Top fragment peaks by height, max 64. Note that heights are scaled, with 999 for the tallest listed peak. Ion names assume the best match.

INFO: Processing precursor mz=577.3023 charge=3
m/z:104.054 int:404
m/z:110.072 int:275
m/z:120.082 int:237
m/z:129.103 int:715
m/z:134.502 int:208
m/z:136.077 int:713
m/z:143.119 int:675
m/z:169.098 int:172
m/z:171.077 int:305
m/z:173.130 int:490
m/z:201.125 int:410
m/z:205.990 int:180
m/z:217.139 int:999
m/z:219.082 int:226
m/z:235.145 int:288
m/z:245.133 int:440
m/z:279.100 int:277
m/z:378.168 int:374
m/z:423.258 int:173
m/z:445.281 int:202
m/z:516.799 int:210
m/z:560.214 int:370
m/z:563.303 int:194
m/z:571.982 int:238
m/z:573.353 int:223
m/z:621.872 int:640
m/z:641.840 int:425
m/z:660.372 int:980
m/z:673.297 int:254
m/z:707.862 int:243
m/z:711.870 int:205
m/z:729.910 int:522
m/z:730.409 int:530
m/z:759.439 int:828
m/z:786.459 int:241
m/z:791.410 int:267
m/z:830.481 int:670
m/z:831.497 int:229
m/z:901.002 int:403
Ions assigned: 104.054 is imm(M), 129.103 is y1-H2O+, 201.125 is y2-NH3+, 219.082 is a2+, 445.281 is y4+, 560.214 is b5+, 660.372 is y6+, 673.297 is b6+, 759.439 is y7+, 830.481 is y8+
What it could be:
- DMQNAINLAVSQINAK (high)
Modifications: none | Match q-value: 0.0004 | Protein's organism: Acididesulfobacillus acetoxydans | Observed mass: 1728.885 Da | Residues the ladder does not order: D1-A5, N7-L8, S11-Q12, I13-K16

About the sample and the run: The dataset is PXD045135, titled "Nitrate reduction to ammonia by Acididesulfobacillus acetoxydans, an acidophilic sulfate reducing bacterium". Sample species: Acididesulfobacillus acetoxydans. Recorded for this sample: strain: DSM 29876; material: cells; medium: anoxic basal medium with glycerol and yeast extract; time: mid-exponential phase; treatment: sulfate as electron acceptor (20 mM sulfate). Cleavage enzyme: trypsin. Acquisition details: instrument Orbitrap Exploris 480, fragmentation HCD.